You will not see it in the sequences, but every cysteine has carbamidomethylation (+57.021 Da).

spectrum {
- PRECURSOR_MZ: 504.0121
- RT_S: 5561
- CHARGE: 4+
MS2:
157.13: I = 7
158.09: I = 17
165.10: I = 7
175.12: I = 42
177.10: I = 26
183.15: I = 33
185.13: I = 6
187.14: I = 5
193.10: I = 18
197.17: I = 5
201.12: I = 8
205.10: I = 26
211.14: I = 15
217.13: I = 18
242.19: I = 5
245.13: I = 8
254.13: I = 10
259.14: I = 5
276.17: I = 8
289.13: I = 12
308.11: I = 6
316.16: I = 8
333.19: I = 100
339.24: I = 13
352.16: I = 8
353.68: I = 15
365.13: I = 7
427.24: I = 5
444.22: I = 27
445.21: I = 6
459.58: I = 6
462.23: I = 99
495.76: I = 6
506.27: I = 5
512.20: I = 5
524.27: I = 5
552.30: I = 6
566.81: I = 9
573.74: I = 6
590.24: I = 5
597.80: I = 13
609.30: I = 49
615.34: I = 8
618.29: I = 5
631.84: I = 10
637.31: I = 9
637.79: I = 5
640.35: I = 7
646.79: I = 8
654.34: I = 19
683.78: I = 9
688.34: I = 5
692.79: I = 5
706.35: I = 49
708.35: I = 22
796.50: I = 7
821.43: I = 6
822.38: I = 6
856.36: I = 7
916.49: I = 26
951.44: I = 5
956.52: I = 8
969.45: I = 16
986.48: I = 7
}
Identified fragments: y1 at 175.12; y2 at 276.17; y3 at 333.19; y4 at 462.23; y5 at 609.30; y6 at 706.35; y6²⁺ at 353.68; y8 at 916.49; b2 at 205.10; b3 at 352.16; b4 at 512.20; b7 at 856.36; b8 at 969.45; b10²⁺ at 597.80; b11²⁺ at 654.34; y1-NH3 at 158.09; y2-NH3 at 259.14; y3-NH3 at 316.16; y4-H2O at 444.22; y6-H2O at 688.34; b8-H2O at 951.44; a2 at 177.10; int PL-CO at 183.15; int PL at 211.14; int PF-CO at 217.13; int LK at 242.19; int PF at 245.13; int CK at 289.13; int FC at 308.11; int LKP at 339.24; int GFC at 365.13
Leading candidate: FGFCKDTLKPLPFEGTR
ID confidence: 99%
PTMs: only the fixed ones; Chemical formula: C93H141N23O25S; Error: +0.2 ppm; Backbone bonds with an ion: 13 of 16; Protein match: Glutamate--cysteine ligase (gshA, Q5LMD8); Protein positions: 40-56; Organism: Ruegeria pomeroyi; Observed mass: 2012.019 Da; Residues whose order the peaks leave open: F1-G2, K5-T7

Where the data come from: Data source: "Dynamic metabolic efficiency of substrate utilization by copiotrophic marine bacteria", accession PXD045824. The study covers Alteromonas macleodii and Ruegeria pomeroyi DSS-3. Sample details: strain: DSS-3; material: cells; medium: glucose + acetate. Enzymatic digestion was performed using trypsin. The instrument was Orbitrap Fusion.